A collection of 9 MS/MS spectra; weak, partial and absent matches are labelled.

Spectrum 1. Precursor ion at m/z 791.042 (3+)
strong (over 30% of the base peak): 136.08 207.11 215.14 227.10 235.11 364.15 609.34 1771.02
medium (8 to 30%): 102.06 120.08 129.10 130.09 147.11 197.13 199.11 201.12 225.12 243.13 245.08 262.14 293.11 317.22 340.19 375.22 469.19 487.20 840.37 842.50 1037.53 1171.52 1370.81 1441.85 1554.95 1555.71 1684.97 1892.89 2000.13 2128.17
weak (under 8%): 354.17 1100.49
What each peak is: y1 at 147.11; y2 at 262.14; y3 at 375.22; y5 at 609.34; y9 at 1037.53; b2 at 235.11; b3 at 364.15; b7 at 840.37; b9 at 1100.49; b10 at 1171.52; y1-H2O at 129.10; y1-NH3 at 130.09; a2 at 207.11; int(EP-CO) at 199.11; int(EL-CO) at 215.14; int(EL-H2O) at 225.12; int(EP) at 227.10; int(EL) at 243.13; int(YE) at 293.11; int(ELP) at 340.19; immonium E at 102.06; immonium Y at 136.08
Candidate sequences:
1) AYELPELPYAYDALEPHIDK, carrying an aluminium ion in place of three protons (+23.958 Da) at an undetermined site: probable

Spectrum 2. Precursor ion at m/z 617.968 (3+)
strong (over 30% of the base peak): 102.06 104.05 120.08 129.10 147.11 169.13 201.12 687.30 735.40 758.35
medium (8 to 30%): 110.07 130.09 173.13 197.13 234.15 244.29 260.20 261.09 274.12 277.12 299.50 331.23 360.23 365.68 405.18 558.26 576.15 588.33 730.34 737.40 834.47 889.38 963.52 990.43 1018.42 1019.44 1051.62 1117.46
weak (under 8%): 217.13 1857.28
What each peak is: -
Candidate sequences: unidentified

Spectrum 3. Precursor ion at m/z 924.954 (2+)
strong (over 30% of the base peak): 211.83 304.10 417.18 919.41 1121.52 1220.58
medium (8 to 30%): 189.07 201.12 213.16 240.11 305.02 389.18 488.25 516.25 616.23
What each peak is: -
Candidate sequences: none found

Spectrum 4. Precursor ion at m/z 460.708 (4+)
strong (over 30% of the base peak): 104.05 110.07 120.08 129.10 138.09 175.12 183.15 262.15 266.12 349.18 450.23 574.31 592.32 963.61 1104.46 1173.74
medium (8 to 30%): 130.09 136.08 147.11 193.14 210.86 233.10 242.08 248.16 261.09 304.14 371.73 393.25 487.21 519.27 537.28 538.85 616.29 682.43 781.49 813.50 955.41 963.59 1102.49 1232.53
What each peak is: y1 at 175.12; y2 at 262.15; y3 at 349.18; y4 at 450.23; b2 at 261.09; b9 at 1104.46; b10 at 1232.53; a2 at 233.10; immonium M at 104.05; immonium Y at 136.08
Candidate sequences:
1) METYILSLDQGTTSSR and a calcium ion in place of two protons (+37.947 Da), position not fixed by the fragments: uncertain

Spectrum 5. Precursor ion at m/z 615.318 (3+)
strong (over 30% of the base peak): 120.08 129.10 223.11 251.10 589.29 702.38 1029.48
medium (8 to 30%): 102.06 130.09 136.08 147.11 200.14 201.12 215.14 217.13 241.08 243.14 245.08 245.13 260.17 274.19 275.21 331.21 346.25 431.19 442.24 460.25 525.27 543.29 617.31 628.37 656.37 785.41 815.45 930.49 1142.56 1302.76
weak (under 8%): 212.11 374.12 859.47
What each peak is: y2 at 260.17; y3 at 331.21; y4 at 460.25; y5 at 589.29; y6 at 702.38; y7 at 815.45; y8 at 930.49; b4 at 442.24; b5 at 543.29; b6 at 656.37; b7 at 785.41; b9 at 1029.48; b10 at 1142.56; b5-H2O at 525.27; a6 at 628.37; int(IT) at 215.14; int(IE) at 243.14; int(ED) at 245.08; int(EED) at 374.12; immonium E at 102.06
Candidate sequences:
1) RGDITIEEDLIEEAAR[Methyl]: probable
Formula: C77H130N22O30; Cleavages seen: 11 of 15; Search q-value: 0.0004; Stretches of unproven order: R1-I4, A15-R16

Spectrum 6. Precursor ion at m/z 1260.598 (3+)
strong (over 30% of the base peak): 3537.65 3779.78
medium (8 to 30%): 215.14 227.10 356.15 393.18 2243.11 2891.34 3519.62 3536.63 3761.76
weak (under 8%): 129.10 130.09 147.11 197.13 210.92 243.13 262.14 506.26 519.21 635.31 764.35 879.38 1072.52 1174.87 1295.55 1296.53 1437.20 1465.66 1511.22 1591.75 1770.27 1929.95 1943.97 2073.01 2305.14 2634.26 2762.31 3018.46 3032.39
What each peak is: y1 at 147.11; y2 at 262.14; y3 at 393.18; y4 at 506.26; y5 at 635.31; y6 at 764.35; y7 at 879.38; y10 at 1295.55; y12 at 1465.66; y19 at 2305.14; y22 at 2634.26; y23 at 2762.31; y24 at 2891.34; y26(2+) at 1591.75; y29 at 3537.65; b2 at 243.13; b17 at 2073.01; y1-H2O at 129.10; y1-NH3 at 130.09; y24-H2O(2+) at 1437.20; y29-H2O at 3519.62; a2 at 215.14; prec at 3779.78; int(PE) at 227.10; int(PEE) at 356.15; int(PEEY) at 519.21
Candidate sequences:
1) EIPEEYKEQAEELR[+14.0157]NSLIEAVC[+71.0371]ELDEELMDK: outside chance
2) EIPEEYKEQAE[+14.0157]ELRNSLIEAVC[+71.0371]ELDEELMDK: outside chance
3) EIPEEYKEQAEE[+14.0157]LRNSLIEAVC[+71.0371]ELDEELMDK: outside chance
The site of the modification is ambiguous.

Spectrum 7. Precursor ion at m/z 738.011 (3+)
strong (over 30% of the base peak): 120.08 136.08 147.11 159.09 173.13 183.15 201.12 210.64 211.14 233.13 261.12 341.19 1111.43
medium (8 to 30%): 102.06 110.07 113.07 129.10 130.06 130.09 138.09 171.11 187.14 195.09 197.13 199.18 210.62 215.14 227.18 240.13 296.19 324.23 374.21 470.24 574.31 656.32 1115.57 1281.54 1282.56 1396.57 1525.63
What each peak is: y1 at 147.11; y3 at 341.19; y4 at 470.24; y5 at 656.32; y9 at 1111.43; y11 at 1281.54; y12 at 1396.57; y13 at 1525.63; b2 at 261.12; b3 at 374.21; b5 at 574.31; y1-H2O at 129.10; y1-NH3 at 130.09; a2 at 233.13; int(GL) at 171.11; int(IS-CO) at 173.13; int(PI-CO) at 183.15; int(GH) at 195.09; int(II-CO) at 199.18; int(IS) at 201.12; int(PI) at 211.14; int(II) at 227.18; int(PII) at 324.23; immonium E at 102.06; immonium H at 110.07; immonium Y at 136.08; immonium W at 159.09
Candidate sequences:
1) YPIISIEDGLD[Dehydrated]ENDWEGHK: uncertain
2) YPIISIEDGLDEND[Dehydrated]WEGHK: uncertain
3) YPIISIEDGLDE[Dehydrated]NDWEGHK: outside chance
The site of the modification is ambiguous.

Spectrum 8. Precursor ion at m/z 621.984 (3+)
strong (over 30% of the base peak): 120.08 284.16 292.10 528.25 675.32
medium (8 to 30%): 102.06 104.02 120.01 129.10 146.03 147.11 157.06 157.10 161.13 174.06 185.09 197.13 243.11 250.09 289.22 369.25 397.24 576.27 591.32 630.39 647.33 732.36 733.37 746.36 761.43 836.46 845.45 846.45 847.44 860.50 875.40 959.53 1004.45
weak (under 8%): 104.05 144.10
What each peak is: y1 at 147.11; y2 at 289.22; y5 at 630.39; y6 at 761.43; y7 at 860.50; b4 at 528.25; b5 at 675.32; b6 at 746.36; b7 at 875.40; b8 at 1004.45; y1-H2O at 129.10; a5 at 647.33; immonium E at 102.06; immonium M at 104.05; immonium F at 120.08
Candidate sequences:
1) RQENFAEEVMNQVK[Methyl]K: probable
Formula: C79H130N24O26S; Cleavages seen: 9 of 14; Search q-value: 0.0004; Stretches of unproven order: R1-N4, N11-V13

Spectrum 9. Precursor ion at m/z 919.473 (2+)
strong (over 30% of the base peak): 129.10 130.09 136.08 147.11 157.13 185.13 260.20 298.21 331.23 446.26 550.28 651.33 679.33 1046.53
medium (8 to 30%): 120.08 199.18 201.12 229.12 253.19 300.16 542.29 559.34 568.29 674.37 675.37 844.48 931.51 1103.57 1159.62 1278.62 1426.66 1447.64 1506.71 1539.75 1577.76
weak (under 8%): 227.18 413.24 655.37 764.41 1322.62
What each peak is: y1 at 147.11; y2 at 260.20; y3 at 331.23; y4 at 446.26; y5 at 559.34; y6 at 674.37; y8 at 844.48; y9 at 931.51; y10 at 1046.53; y11 at 1159.62; b2 at 185.13; b3 at 298.21; b5 at 550.28; b6 at 679.33; y1-H2O at 129.10; y1-NH3 at 130.09; a2 at 157.13; a6 at 651.33; int(IL-CO) at 199.18; int(ID-CO) at 201.12; int(IL) at 227.18; int(ID) at 229.12; int(IDA) at 300.16; int(IDAL) at 413.24
Candidate sequences:
1) IAILDEIDSGLDIDALK + an aluminium ion in place of three protons (+23.958 Da) (site open): probable

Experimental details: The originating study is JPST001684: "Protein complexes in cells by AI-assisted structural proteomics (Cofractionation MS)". This sample is of Bacillus subtilis subsp. subtilis str. 168 origin. The sample was digested using trypsin. Instrument for these spectra: Q Exactive.